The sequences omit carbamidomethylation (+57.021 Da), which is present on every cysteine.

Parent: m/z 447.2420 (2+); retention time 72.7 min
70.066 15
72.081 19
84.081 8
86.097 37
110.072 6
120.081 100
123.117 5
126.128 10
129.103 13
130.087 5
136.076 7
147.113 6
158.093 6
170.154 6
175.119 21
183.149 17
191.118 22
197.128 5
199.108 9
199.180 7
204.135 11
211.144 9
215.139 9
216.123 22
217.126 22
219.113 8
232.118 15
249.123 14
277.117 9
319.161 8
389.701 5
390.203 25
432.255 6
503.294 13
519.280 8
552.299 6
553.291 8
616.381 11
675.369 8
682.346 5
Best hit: FAGVSLDGK
Probability correct: 99%
Runners-up: n/a
Mods: none; Molecular formula: C40H64N10O13; Species: Caenorhabditis elegans; Order not fixed by the main ion series: F1-A2, G3-V4, S5-L6
Assigned peaks: 147.11 = y1 | 204.14 = y2 | 319.16 = y3 | 519.28 = y5 | 675.37 = y7 | 219.11 = b2 | 129.10 = y1-H2O | 130.09 = y1-NH3 | 191.12 = a2 | 72.08 = immonium V | 84.08 = immonium K-NH3 | 86.10 = immonium L/I | 120.08 = immonium F

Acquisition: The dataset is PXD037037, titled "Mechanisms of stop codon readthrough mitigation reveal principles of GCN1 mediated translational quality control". Organisms in this study: Caenorhabditis elegans and Homo sapiens. Cleavage enzyme: trypsin. Instrument and fragmentation method: Q Exactive HF, HCD.